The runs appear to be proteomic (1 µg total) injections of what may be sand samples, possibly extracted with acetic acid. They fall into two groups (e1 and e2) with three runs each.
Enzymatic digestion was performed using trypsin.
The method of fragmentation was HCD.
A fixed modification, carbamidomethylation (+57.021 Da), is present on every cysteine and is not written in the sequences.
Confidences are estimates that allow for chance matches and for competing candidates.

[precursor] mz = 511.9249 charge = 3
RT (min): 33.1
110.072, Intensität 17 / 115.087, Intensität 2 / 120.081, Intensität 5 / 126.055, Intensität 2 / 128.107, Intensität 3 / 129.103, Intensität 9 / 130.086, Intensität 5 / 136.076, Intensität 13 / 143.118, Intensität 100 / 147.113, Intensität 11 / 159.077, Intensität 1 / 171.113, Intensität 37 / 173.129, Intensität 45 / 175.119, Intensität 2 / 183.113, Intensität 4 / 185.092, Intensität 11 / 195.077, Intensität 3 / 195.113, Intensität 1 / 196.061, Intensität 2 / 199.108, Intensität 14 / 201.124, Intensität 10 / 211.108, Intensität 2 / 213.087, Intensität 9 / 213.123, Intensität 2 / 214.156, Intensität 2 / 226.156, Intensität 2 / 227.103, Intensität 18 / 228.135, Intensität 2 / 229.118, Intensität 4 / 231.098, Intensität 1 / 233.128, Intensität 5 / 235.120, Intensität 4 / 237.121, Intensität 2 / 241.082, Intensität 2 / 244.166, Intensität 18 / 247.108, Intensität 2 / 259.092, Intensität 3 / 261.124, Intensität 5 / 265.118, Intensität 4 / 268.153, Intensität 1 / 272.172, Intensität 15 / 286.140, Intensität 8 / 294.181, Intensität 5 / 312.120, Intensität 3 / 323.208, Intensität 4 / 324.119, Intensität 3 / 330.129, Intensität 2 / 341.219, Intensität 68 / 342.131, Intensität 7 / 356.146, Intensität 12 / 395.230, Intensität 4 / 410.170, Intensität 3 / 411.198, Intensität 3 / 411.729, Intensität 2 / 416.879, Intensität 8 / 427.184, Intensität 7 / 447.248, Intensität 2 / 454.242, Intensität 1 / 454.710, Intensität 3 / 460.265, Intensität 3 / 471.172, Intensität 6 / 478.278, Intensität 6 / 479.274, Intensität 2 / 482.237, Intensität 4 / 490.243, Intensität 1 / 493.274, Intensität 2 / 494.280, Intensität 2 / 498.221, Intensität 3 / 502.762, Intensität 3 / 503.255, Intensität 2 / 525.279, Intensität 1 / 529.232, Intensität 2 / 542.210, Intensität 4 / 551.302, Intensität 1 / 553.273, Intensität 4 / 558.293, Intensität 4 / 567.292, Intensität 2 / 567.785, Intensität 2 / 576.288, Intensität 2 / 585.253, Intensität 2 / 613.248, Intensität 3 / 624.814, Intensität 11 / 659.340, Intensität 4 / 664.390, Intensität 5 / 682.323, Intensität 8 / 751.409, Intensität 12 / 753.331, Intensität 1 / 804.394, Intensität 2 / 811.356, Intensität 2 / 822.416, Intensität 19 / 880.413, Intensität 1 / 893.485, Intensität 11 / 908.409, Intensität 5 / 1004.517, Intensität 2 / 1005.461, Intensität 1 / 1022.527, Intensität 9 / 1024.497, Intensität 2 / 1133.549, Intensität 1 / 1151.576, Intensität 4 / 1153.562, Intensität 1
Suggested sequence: GLDPEEAASSVHPPK
Match confidence: near certain, 99%
Mods: none
Chemical formula: C66H104N18O24
Error: +3.8 ppm
Intensity explained: 69%
Backbone bonds with an ion: 11 of 14
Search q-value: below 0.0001
Precursor neutral mass: 1532.753 Da
Stretches of unproven order: G1-L2, S9-V11
Ion assignments: 110.072 (imm. H); 129.103 (y1-H2O); 130.086 (y1-NH3); 143.118 (a2); 147.113 (y1); 159.077 (internal AS); 171.113 (b2); 185.092 (internal DP-CO); 195.113 (internal PP); 199.108 (internal PE-CO); 201.124 (internal LD-CO); 213.087 (internal DP); 226.156 (y2-H2O); 227.103 (internal PE); 229.118 (internal LD); 231.098 (internal EE-CO); 235.120 (internal HP); 241.082 (internal EE-H2O); 244.166 (y2); 259.092 (internal EE); 286.140 (b3); 312.120 (internal EEA-H2O); 323.208 (y3-H2O); 324.119 (internal DPE-H2O); 330.129 (internal EEA); 341.219 (y3); 342.131 (internal DPE); 356.146 (internal PEE); 411.198 (internal SSVH); 411.729 (y8^2); 416.879 (y12^3); 427.184 (internal PEEA); 447.248 (y9^2); 460.265 (y4-H2O); 471.172 (internal DPEE); 478.278 (y4); 498.221 (internal PEEAA); 502.762 (y10-H2O^2); 503.255 (y10-NH3^2); 576.288 (y11^2); 585.253 (internal PEEAAS); 624.814 (y12^2); 682.323 (y13^2); 751.409 (y7); 893.485 (y9); 1004.517 (y10-H2O); 1022.527 (y10); 1151.576 (y11)